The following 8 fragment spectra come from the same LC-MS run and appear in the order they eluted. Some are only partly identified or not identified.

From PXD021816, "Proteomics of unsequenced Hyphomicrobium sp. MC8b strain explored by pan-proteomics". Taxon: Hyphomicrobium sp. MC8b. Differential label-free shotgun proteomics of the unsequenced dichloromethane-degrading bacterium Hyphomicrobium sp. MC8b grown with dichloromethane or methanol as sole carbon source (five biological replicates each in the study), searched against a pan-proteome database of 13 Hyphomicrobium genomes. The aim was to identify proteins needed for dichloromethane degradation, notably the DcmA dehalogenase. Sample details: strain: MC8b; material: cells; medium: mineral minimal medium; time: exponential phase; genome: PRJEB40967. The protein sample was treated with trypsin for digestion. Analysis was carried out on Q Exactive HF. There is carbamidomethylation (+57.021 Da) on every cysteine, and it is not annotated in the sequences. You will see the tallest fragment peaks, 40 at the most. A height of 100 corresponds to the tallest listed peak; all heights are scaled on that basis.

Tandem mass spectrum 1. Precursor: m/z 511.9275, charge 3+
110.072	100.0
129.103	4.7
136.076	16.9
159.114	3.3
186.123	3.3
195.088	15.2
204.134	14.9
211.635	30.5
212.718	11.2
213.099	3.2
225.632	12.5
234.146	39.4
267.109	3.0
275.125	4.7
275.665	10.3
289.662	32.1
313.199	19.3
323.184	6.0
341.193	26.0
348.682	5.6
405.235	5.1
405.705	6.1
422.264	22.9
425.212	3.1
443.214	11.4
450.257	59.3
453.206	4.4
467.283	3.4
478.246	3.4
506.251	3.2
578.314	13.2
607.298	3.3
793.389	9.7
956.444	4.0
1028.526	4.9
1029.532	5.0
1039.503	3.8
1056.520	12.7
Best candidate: no reliable match

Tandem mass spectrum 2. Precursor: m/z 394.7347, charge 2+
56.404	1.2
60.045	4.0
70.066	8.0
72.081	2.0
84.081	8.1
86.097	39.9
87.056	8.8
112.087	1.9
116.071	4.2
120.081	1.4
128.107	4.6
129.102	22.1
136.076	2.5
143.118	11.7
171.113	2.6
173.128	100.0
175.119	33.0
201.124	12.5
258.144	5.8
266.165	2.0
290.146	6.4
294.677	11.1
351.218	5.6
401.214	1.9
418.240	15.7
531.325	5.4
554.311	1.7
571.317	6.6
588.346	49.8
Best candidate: ISGIDKR - less likely, 25% or ISGLDKR - less likely, 25%
These differ only by I and L, which have the same mass.
Fragment matches for the first candidate:
56.404	1.2 [?]
60.045	4.0 [immonium S]
70.066	8.0 [?]
72.081	2.0 [?]
84.081	8.1 [immonium K-NH3]
86.097	39.9 [immonium L/I]
87.056	8.8 [?]
112.087	1.9 [immonium R-NH3]
116.071	4.2 [?]
120.081	1.4 [?]
128.107	4.6 [?]
129.102	22.1 [?]
136.076	2.5 [?]
143.118	11.7 [internal GI-CO]
171.113	2.6 [internal GI]
173.128	100.0 [a2]
175.119	33.0 [y1]
201.124	12.5 [b2]
258.144	5.8 [b3]
266.165	2.0 [y4^2+]
290.146	6.4 [?]
294.677	11.1 [y5^2+]
351.218	5.6 [?]
401.214	1.9 [y3-NH3]
418.240	15.7 [y3]
531.325	5.4 [y4]
554.311	1.7 [?]
571.317	6.6 [y5-NH3]
588.346	49.8 [y5]

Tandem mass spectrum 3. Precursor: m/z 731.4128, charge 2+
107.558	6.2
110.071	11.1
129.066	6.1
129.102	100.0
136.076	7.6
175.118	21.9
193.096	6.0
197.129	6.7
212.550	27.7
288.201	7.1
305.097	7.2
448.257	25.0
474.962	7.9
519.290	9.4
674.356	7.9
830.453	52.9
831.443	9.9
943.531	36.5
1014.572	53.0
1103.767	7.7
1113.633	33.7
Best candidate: GYKVAIVGATGNVGR - highly likely, 90%
Fragment matches:
107.558	6.2 [?]
110.071	11.1 [?]
129.066	6.1 [internal GA]
129.102	100.0 [?]
136.076	7.6 [immonium Y]
175.118	21.9 [y1]
193.096	6.0 [a2]
197.129	6.7 [?]
212.550	27.7 [?]
288.201	7.1 [?]
305.097	7.2 [?]
448.257	25.0 [b4]
474.962	7.9 [?]
519.290	9.4 [b5]
674.356	7.9 [y7]
830.453	52.9 [y9]
831.443	9.9 [?]
943.531	36.5 [y10]
1014.572	53.0 [y11]
1103.767	7.7 [?]
1113.633	33.7 [y12]

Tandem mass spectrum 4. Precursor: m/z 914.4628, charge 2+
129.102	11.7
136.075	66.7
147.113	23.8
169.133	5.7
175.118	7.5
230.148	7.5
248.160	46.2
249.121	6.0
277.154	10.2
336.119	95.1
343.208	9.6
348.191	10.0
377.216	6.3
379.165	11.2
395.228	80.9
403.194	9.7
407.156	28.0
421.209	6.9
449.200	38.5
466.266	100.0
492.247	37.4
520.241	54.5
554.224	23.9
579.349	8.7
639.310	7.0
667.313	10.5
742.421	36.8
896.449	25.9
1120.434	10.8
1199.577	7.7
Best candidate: unknown

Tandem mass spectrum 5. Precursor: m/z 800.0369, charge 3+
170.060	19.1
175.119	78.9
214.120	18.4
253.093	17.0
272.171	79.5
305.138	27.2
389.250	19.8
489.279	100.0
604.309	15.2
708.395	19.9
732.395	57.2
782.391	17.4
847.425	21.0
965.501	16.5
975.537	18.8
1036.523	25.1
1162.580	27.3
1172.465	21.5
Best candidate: no peptide assigned

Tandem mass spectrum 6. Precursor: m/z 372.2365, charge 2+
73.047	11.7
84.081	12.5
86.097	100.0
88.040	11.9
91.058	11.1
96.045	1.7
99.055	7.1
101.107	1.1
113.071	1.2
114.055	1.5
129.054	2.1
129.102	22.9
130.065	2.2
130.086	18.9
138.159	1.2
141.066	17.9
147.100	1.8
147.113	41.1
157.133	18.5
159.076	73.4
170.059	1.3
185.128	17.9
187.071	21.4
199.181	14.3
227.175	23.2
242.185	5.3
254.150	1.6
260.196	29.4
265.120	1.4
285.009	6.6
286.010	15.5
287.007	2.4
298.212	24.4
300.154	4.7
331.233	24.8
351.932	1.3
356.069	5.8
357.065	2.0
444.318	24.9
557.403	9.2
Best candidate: ADLALLK - about even, 55%
Fragment matches:
73.047	11.7 [?]
84.081	12.5 [immonium K-NH3]
86.097	100.0 [immonium L/I]
88.040	11.9 [immonium D]
91.058	11.1 [?]
96.045	1.7 [?]
99.055	7.1 [?]
101.107	1.1 [immonium K]
113.071	1.2 [?]
114.055	1.5 [?]
129.054	2.1 [?]
129.102	22.9 [y1-H2O]
130.065	2.2 [?]
130.086	18.9 [y1-NH3]
138.159	1.2 [?]
141.066	17.9 [?]
147.100	1.8 [?]
147.113	41.1 [y1]
157.133	18.5 [internal LA-CO]
159.076	73.4 [a2]
170.059	1.3 [?]
185.128	17.9 [internal LA]
187.071	21.4 [b2]
199.181	14.3 [internal LL-CO]
227.175	23.2 [internal LL]
242.185	5.3 [y2-H2O]
254.150	1.6 [?]
260.196	29.4 [y2]
265.120	1.4 [?]
285.009	6.6 [?]
286.010	15.5 [?]
287.007	2.4 [?]
298.212	24.4 [internal LAL]
300.154	4.7 [b3]
331.233	24.8 [?]
351.932	1.3 [?]
356.069	5.8 [?]
357.065	2.0 [?]
444.318	24.9 [y4]
557.403	9.2 [y5]

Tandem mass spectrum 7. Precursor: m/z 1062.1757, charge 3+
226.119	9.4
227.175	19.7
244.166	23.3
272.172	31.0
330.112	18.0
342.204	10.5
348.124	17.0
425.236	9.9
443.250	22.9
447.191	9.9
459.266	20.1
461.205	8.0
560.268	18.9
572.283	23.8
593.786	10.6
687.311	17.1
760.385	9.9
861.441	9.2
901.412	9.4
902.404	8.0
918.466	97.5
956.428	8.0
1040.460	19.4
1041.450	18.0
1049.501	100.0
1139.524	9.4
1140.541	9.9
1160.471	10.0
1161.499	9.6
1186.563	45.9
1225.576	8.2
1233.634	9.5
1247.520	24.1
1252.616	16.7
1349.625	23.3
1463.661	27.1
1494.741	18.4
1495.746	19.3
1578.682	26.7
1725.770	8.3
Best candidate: unidentified

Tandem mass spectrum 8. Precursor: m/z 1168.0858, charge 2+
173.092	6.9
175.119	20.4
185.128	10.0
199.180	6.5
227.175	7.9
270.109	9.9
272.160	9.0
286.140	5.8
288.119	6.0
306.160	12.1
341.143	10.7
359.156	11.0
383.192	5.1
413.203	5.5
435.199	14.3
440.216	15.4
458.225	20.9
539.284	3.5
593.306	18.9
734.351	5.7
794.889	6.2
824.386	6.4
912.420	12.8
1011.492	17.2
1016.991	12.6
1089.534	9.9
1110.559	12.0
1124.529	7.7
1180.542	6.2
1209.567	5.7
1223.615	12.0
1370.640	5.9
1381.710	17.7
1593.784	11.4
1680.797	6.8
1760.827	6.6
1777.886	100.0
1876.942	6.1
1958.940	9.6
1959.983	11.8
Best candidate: no peptide assigned
Seems to contain ions of: VGETAVPSPDSALVVFGDMSSLR (2+, m/z 1167.59): y1 175.119, b3 286.140, b5 458.225, y5 593.306, y8 912.420, y9 1011.492, y10 1110.559, y13 1381.710, y15 1593.784, y17 1777.886, y18 1876.942